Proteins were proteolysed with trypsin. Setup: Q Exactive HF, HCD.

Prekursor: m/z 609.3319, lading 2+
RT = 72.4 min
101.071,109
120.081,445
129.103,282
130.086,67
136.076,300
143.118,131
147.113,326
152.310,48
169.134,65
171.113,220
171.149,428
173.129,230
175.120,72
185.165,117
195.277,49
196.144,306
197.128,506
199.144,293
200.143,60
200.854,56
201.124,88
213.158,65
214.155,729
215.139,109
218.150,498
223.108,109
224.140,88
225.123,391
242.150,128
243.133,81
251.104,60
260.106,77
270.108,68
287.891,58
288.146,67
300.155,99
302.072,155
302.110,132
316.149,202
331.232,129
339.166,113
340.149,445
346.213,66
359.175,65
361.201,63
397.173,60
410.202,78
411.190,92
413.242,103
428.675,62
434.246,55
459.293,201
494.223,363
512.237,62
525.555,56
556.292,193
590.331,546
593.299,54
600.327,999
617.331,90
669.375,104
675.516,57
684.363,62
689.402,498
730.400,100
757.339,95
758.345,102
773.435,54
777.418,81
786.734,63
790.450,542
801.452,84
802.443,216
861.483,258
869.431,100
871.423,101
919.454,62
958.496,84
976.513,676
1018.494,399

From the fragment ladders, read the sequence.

Neutral precursor mass: 1216.649 Da, from m/z 609.3319 at charge 2+.

The y series is read from the C-terminus and starts from water plus a proton (19.018):
y1 147.113: +128.095 = K
y2 218.150: +71.037 = A
y3 331.232: +113.082 = L/I
y4 459.293: +128.061 = Q
y5 590.331: +131.038 = M
y6 689.402: +99.071 = V
y7 790.450: +101.048 = T
y8 861.483: +71.033 = A
y9 976.513: +115.030 = D
Final y -> MH+: 241.14 = a gap that fits L/I + Q (order open)

Partial sequence: [gap 241.14]DATVMQLAK. L = Leu or Ile.

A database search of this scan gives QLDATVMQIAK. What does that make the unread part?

QL accounts for the 241.14 gap (calc. 241.143).
Peptide mass: 1216.649 Da (calculated).

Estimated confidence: 99%
Ions assigned: 147.11 -> y_1, 218.15 -> y_2, 331.23 -> y_3, 459.29 -> y_4, 590.33 -> y_5, 689.40 -> y_6, 790.45 -> y_7, 861.48 -> y_8, 976.51 -> y_9, 242.15 -> b_2, 129.10 -> y_1-H2O, 130.09 -> y_1-NH3, 201.12 -> y_2-NH3, 958.50 -> y_9-H2O, 224.14 -> b_2-H2O, 225.12 -> b_2-NH3, 339.17 -> b_3-H2O, 340.15 -> b_3-NH3, 410.20 -> b_4-H2O, 411.19 -> b_4-NH3, 512.24 -> b_5-NH3, 101.07 -> a_1, 214.16 -> a_2, 600.33 -> prec-H2O^2, 260.11 -> internal-MQ, 300.16 -> internal-LDA, 359.18 -> internal-VMQ